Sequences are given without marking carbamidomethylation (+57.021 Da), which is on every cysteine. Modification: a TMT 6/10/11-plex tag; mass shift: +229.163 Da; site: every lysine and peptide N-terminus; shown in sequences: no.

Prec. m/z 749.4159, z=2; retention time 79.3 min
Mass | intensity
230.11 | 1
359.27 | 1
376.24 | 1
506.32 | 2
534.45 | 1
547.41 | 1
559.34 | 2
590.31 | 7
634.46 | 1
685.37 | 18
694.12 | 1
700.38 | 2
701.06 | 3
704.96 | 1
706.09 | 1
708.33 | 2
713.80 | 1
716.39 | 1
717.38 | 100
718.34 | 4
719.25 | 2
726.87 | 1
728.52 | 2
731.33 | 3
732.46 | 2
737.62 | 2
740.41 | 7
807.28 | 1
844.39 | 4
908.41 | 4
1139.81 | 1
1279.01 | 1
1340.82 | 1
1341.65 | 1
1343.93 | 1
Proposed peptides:
  ESLM[Oxidation]SDLTK (0.90)
Molecular formula: C58[13C]8H114N12[15N]2O22S; Share of listed intensity explained: 10%; Backbone bonds with an ion: 1 of 8; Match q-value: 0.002; From protein: Ribosome assembly protein Noc2 (PAPYR_4195, A0ABQ8UNC4)
Peak assignments:
parent-H2O++ 740.41
y3 590.31
b6 908.41

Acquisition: This one is from Paratrimastix pyriformis. The proteins had been digested by trypsin. Fragment spectra were generated by CID and measured on Orbitrap Fusion. Fragments were measured at unit resolution, so match them within 0.5 m/z.